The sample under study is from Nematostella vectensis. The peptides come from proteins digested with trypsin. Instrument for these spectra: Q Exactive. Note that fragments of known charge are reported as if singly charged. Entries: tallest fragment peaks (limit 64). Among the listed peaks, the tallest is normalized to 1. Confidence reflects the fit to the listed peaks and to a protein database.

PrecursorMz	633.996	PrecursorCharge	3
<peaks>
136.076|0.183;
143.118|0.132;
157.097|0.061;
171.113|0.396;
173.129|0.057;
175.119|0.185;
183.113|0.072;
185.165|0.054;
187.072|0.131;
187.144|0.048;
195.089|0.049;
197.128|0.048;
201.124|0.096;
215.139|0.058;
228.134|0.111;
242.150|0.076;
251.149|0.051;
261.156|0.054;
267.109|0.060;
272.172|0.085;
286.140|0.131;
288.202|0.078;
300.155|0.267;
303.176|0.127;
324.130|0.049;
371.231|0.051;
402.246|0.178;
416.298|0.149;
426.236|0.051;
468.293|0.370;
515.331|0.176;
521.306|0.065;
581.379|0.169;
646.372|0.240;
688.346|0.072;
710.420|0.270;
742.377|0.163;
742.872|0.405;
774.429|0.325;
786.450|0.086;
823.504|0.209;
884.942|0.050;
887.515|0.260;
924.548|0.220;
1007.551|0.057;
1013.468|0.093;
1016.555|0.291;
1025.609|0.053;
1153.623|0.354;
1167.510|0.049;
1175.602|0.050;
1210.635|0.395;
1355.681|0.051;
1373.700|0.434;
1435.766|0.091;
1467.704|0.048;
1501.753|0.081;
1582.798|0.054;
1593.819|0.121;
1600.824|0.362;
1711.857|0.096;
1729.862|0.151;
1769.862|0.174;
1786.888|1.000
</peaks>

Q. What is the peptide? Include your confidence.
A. IGEVQYGHEIQMLVQR
P(correct): 99%

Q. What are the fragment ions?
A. 1786.888 = y15, 1373.700 = y11, 742.872 = y12-NH3^2+, 171.113 = b2, 1210.635 = y10, 1600.824 = y13, 1153.623 = y9, 774.429 = y6, 1016.555 = y8, 300.155 = b3, 887.515 = y7, 646.372 = y5, 175.119 = y1, 136.076 = Imm-Y, 402.246 = y3, 515.331 = y4, 1769.862 = y15-NH3, 742.377 = y12-H2O^2+, 1729.862 = y14, 143.118 = a2, 286.140 = internal GEV, 187.072 = internal GE, 303.176 = y2, 228.134 = internal VQ, 1711.857 = y14-H2O, 1013.468 = b9, 1501.753 = y12, 242.150 = internal IQ, 267.109 = internal HE, 1355.681 = y11-H2O, 884.942 = y15-H2O^2+, 324.130 = internal GHE, 195.089 = internal GH

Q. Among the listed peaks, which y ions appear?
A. y1, y2, y3, y4, y5, y6, y7, y8, y9, y10, y11, y12, y13, y14 and y15.

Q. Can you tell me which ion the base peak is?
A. m/z 1786.888 represents y15, namely the last 15 residues (GEVQYGHEIQMLVQR), charge 1+.